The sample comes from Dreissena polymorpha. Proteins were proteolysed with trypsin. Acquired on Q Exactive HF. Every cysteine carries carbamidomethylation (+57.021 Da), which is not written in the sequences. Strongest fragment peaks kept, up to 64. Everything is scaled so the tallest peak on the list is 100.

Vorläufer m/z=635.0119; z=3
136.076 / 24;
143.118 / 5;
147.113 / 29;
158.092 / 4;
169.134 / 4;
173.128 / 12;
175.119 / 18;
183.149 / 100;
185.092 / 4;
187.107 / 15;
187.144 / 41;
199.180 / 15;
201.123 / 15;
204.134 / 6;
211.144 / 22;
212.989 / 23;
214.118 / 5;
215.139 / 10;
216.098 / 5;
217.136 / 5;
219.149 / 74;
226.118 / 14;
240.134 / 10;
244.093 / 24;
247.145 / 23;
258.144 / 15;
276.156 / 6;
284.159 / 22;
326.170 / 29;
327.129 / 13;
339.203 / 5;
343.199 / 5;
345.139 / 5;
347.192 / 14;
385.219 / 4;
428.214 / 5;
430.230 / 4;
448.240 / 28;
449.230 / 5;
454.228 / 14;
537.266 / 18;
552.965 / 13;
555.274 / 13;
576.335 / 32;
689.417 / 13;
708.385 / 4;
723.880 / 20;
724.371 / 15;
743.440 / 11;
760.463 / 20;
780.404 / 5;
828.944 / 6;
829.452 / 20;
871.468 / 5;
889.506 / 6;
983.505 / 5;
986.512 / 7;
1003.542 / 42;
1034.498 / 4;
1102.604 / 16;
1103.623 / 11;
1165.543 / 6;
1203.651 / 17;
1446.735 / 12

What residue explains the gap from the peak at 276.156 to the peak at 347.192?
The match is alanine (A): gap 71.036, residue mass 71.037.

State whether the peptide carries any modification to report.
Negative.

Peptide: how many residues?
It has 17 residues.

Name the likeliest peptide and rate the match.
VFPIDQTVNEAIKTAEK
Match confidence: 0.99
Alternative assignments: none close

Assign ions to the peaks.
147.113 y1, 276.156 y2, 347.192 y3, 448.240 y4, 576.335 y5, 689.417 y6, 760.463 y7, 889.506 y8, 1003.542 y9, 1102.604 y10, 1203.651 y11, 1446.735 y13, 723.880 y13^2, 780.404 y14^2, 828.944 y15^2, 552.965 y15^3, 247.145 b2, 258.144 y2-H2O, 430.230 y4-H2O, 743.440 y7-NH3, 986.512 y9-NH3, 219.149 a2, 173.128 int. TV-CO, 183.149 int. PI-CO, 201.123 int. TV, 211.144 int. PI, 214.118 int. VN, 216.098 int. DQ-CO, 244.093 int. DQ, 326.170 int. PID, 327.129 int. DQT-H2O, 345.139 int. DQT, 428.214 int. NEAI, 454.228 int. PIDQ, 555.274 int. PIDQT